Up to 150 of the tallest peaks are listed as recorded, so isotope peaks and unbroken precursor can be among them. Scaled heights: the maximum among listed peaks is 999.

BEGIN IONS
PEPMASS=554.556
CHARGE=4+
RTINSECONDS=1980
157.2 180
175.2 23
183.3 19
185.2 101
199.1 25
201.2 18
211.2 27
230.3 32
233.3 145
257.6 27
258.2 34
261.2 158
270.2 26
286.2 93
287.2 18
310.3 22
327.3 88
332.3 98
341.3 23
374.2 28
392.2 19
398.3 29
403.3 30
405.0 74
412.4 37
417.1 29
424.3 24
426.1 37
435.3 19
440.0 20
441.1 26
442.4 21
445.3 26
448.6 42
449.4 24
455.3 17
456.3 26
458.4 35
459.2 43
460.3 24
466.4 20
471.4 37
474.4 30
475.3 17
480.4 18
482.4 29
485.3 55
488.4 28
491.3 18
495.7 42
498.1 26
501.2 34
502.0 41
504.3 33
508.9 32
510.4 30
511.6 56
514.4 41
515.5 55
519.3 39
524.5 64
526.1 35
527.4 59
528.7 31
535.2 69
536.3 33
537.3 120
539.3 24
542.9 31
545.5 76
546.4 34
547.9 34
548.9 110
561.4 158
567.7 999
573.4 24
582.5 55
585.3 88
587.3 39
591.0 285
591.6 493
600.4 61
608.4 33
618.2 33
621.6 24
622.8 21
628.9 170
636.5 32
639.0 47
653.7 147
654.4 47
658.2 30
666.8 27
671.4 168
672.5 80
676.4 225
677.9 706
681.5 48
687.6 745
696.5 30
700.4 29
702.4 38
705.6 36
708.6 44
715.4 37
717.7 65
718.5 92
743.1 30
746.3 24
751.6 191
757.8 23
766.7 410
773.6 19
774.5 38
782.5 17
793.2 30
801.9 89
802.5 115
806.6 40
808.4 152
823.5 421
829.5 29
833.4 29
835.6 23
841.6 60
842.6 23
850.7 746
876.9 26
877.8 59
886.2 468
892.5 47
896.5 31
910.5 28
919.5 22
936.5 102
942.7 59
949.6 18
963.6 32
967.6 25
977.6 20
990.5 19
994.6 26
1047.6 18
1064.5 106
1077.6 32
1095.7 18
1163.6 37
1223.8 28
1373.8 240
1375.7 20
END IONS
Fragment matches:
y1 +R: 175.2
y3 +FY: 485.3
y5 +AD: 671.4
y6 +H: 808.4
y7 +Q: 936.5
y8 +Q: 1064.5
y9 +V: 1163.6
y11 +PL: 1373.8
y11++: 687.6
y12++ +K: 751.6
y13++ +T: 801.9
y14++ +P: 850.7
y15++ +A: 886.2
y15+++: 591.0
y16+++ +L: 628.9
y17+++ +F: 677.9
b2 +AL: 185.2
b3 +F: 332.3
b4 +L: 445.3
y7-NH3: 919.5
a2 or y1-H2O: 157.2
y14+++ or b11-H2O++: 567.7
y5 iso1: 672.5
Sequence: ALFLAPTKPLVQQHADFYR
Estimated confidence: firm
Other contenders: none found
Formula: C105H159N27O26 | Bond coverage: 14 of 18 | Precursor neutral mass: 2214.195 Da | Residues whose order the peaks leave open: A1-L2, P9-L10, A15-D16, F17-Y18

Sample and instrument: Cell pellet bead-beaten in RIPA buffer; proteins separated on 3-8% Tris-acetate gel, silver-stained, sliced by size range, reduced, alkylated, trypsin-digested in gel; nanoLC-MS/MS on Orbitrap Fusion Lumos. Sample details: run type: fraction series; organism: Candidatus Nanohaloarchaeum antarcticus with Halorubrum lacusprofundi (enrichment co-culture); material: cells (whole cell protein extract); extract: SDS-PAGE gel slice, in-gel trypsin digest; fraction: gel slice 95-175 kDa. The proteins had been digested by trypsin. The instrument in this experiment was Orbitrap Fusion Lumos. Expect fragment mass errors of up to 0.5 m/z.